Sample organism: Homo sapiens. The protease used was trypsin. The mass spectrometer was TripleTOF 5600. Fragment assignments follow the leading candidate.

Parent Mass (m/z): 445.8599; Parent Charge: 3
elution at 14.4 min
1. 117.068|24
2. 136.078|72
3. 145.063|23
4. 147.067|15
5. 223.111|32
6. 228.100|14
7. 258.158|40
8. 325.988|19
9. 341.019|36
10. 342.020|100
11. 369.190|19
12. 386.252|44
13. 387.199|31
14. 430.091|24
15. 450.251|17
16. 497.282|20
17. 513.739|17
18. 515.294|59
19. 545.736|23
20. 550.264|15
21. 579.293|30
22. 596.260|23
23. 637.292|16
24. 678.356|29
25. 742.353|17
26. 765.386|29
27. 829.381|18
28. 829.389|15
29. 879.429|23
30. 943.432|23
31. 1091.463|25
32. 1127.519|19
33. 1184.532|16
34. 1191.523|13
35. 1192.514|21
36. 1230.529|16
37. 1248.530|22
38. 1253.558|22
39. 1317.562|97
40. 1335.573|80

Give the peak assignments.
precursor (1335.573) | Y immonium (136.078) | y4-CH4SO (515.294) | y3-CH4SO (386.252) | y4 (579.293) | y5-CH4SO (678.356) | y6-CH4SO (765.386) | y8^2+ (545.736) | b2 (145.063) | y9^2+ (596.260) | y7 (943.432) | y7-CH4SO (879.429) | y10 (1248.530) | y9-CH4SO (1127.519) | y3 (450.251) | y8-CH4SO^2+ (513.739) | y5 (742.353) | y10-H2O (1230.529) | y10-CH4SO (1184.532) | y6 (829.389) | b3-H2O (228.100) | y9 (1191.523)

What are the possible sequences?
SGTM[Oxidation]NSYEM[Oxidation]RK
Estimated confidence: firm